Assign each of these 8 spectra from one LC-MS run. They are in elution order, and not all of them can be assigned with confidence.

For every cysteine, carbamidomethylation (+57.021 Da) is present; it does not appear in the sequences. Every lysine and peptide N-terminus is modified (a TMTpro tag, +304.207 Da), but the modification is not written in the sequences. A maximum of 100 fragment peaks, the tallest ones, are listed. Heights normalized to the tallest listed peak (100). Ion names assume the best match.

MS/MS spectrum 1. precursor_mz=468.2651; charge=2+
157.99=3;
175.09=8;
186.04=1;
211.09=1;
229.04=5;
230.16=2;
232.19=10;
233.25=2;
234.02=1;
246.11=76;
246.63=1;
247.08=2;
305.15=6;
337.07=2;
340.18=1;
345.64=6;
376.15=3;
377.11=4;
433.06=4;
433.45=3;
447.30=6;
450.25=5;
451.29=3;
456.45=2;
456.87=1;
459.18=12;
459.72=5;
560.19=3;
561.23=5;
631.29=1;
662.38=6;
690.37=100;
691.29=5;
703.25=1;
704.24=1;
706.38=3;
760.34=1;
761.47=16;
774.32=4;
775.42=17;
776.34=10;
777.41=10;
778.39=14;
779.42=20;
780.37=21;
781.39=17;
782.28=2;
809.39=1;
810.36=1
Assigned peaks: 175.09 -> y1 +R | 246.11 -> y2 +A | 560.19 -> y6 | 376.15 -> b1 +A | 447.30 -> b2 +A | 690.37 -> b5 +AGD | 761.47 -> b6 +A | 229.04 -> y2-17 | 662.38 -> a5 | 459.18 -> precursor-18^2 | 691.29 -> b5 13C
Assignment: AAAGDAR, probability 30%; something else, probability 70%

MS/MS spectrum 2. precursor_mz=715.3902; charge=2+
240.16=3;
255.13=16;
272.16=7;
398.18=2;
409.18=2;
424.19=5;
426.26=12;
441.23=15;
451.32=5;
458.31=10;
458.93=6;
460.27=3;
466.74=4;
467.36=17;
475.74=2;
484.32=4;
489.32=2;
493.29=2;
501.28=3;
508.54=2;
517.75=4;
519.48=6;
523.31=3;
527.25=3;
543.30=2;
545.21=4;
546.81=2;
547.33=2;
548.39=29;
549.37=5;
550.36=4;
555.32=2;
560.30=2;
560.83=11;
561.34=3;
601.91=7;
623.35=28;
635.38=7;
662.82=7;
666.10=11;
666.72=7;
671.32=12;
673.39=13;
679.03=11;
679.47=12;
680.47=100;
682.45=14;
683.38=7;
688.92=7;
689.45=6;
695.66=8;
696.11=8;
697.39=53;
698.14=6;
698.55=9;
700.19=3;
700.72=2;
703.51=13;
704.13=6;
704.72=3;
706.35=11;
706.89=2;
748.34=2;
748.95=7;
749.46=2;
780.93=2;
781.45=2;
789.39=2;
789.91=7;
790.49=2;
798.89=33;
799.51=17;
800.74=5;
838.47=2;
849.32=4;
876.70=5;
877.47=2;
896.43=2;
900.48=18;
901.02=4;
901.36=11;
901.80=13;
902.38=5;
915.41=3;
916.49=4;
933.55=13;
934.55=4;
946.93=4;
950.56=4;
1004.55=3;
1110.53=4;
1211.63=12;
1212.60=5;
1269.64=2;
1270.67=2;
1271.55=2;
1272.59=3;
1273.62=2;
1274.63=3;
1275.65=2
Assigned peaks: -
Assignment: no confident match

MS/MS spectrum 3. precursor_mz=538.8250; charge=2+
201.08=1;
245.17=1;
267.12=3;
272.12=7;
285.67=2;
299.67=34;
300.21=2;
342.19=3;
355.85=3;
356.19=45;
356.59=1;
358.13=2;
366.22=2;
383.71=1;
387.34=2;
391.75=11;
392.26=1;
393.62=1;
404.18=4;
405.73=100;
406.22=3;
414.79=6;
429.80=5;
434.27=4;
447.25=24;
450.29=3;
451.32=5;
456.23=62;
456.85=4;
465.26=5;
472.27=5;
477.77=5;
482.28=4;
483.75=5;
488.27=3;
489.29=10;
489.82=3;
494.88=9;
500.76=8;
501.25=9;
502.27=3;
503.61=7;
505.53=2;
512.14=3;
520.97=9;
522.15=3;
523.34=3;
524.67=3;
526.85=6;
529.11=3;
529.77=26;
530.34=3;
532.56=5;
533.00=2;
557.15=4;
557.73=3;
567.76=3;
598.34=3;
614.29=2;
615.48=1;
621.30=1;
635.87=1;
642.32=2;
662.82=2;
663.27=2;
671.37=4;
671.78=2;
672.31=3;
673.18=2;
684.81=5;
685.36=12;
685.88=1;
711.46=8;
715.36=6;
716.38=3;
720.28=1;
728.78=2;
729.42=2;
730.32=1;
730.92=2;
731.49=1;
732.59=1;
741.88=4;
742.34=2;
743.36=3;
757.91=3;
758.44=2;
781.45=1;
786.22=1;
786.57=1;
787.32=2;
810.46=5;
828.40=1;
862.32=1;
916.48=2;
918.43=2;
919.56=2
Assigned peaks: -
Assignment: no reliable match

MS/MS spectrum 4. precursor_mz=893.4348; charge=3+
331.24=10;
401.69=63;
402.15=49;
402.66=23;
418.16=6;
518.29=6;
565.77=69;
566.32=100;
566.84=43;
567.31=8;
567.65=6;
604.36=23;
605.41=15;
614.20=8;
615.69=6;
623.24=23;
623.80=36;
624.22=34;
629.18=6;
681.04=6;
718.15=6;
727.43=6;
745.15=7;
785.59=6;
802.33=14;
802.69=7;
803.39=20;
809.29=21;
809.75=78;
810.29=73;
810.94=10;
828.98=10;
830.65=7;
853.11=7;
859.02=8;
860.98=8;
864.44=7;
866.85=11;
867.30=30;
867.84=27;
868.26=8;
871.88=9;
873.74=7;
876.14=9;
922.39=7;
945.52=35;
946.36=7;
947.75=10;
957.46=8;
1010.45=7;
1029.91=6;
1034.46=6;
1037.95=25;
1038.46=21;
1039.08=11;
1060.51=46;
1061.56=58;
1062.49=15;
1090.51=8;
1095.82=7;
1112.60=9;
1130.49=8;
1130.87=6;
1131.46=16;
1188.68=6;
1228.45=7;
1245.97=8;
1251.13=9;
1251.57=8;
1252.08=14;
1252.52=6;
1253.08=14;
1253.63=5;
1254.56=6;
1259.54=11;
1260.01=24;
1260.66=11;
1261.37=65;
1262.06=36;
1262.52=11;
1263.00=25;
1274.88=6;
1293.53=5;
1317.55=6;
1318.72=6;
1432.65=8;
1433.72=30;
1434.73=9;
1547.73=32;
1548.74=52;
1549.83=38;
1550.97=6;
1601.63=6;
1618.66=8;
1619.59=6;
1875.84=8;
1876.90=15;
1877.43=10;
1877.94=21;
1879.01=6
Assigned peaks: -
Assignment: unassigned

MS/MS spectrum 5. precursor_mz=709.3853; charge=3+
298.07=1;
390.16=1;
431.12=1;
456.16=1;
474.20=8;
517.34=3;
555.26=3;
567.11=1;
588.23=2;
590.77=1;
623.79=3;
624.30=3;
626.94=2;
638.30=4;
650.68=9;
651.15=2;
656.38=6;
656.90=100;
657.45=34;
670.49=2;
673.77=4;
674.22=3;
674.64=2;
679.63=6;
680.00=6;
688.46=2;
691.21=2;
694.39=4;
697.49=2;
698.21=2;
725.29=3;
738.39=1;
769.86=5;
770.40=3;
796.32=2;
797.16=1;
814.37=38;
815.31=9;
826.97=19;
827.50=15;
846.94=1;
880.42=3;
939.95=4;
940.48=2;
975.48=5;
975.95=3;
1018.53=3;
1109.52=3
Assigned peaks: -
Assignment: no confident match

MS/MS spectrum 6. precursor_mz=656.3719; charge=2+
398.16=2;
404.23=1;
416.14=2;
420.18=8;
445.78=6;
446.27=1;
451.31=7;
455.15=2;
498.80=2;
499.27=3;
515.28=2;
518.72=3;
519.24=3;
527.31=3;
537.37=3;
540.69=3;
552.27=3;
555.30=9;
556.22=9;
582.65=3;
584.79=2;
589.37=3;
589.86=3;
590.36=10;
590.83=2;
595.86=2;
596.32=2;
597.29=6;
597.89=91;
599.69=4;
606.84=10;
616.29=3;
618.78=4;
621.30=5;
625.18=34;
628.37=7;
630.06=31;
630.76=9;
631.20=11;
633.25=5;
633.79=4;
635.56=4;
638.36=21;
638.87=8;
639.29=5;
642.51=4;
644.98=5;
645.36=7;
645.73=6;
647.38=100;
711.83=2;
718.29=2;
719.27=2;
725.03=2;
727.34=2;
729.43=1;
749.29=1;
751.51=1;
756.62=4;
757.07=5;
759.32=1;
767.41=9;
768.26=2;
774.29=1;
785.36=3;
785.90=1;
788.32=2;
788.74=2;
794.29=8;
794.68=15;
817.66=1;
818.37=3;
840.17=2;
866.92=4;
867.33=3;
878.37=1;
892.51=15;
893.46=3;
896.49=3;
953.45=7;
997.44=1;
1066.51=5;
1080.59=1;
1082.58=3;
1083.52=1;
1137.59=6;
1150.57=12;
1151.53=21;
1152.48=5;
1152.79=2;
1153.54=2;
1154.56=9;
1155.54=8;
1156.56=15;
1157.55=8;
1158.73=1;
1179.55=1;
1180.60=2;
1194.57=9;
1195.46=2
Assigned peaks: 616.29 -> y5 | 892.51 -> y7 +YL | 420.18 -> b1 +D | 767.41 -> b4 +YLA | 953.45 -> b5 +W | 1066.51 -> b6 +L | 1137.59 -> b7 +A | 555.30 -> a2 | 647.38 -> precursor-18^2 | 768.26 -> b4 13C | 893.46 -> y7 13C
Assignment: DYLAWLAR, probability 85%; something else, probability 15%

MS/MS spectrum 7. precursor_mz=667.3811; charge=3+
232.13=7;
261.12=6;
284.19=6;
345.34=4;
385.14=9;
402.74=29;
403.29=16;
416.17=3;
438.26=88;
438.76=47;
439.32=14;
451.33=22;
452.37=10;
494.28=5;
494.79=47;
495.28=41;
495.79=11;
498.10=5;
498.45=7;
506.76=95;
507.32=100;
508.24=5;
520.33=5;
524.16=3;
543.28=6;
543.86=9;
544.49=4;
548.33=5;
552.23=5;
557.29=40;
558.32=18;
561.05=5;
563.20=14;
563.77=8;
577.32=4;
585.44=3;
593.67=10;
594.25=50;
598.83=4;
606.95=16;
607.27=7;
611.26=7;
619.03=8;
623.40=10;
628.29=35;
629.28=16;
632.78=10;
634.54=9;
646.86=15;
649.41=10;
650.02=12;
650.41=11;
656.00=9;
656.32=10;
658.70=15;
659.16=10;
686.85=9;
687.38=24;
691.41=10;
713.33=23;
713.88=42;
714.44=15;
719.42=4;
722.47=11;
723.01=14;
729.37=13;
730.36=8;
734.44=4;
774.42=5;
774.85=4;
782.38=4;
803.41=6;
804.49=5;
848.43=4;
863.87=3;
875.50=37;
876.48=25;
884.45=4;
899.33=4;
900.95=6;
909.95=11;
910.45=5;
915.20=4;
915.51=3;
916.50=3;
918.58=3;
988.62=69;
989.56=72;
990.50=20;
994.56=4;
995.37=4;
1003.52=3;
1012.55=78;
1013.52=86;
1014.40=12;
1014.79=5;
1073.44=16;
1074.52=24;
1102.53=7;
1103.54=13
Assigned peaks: 232.13 -> y2 +GR | 557.29 -> y5 +PVE | 628.29 -> y6 +A | 729.37 -> y7 +T | 915.51 -> y8 +W | 1012.55 -> y9 +P | 506.76 -> y9^2 | 563.20 -> y10^2 +L | 598.83 -> y11^2 +A | 691.41 -> b3 +TVW | 875.50 -> b5 +IA | 438.26 -> b5^2 | 988.62 -> b6 +L | 543.28 -> b7^2 +P | 687.38 -> b9^2 +WT | 722.47 -> b10^2 +A | 611.26 -> y6-17 | 558.32 -> y5 13C | 629.28 -> y6 13C | 730.36 -> y7 13C | 876.48 -> b5 13C
Assignment: TVWIALPWTAPVEGR, probability 90%

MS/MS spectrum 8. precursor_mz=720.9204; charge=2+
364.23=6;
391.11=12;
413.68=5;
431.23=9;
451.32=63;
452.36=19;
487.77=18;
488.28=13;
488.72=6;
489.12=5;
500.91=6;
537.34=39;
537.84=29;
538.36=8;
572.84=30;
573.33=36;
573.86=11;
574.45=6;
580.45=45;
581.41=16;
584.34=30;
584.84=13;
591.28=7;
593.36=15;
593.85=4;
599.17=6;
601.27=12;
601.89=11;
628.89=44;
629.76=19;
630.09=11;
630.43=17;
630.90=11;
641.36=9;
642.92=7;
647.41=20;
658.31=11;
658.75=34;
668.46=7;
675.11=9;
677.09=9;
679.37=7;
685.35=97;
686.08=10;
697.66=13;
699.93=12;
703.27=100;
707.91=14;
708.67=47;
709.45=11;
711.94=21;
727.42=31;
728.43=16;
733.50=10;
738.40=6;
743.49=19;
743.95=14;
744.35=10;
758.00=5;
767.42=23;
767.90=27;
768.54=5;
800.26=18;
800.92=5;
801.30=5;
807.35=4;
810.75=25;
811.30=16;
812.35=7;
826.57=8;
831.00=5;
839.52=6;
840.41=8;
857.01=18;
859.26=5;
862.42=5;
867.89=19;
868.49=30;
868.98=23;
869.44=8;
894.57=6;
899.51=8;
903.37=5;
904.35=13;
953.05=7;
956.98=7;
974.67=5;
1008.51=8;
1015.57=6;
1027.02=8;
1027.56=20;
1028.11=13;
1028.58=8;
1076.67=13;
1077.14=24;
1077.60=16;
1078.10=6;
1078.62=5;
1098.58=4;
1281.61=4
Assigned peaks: -
Assignment: unknown

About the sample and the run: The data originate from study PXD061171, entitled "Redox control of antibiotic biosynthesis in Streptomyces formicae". Sample: Streptomyces formicae. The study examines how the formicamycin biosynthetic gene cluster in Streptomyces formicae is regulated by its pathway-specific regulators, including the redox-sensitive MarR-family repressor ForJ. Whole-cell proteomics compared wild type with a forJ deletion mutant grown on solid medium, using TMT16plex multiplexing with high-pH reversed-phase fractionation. The sample: material: whole-cell biomass; medium: SFM agar; time: 5 days growth. Protein digestion was performed with trypsin. Note that the data were acquired on Orbitrap Eclipse with CID fragmentation. The fragment scans are low resolution (about ±0.5 m/z).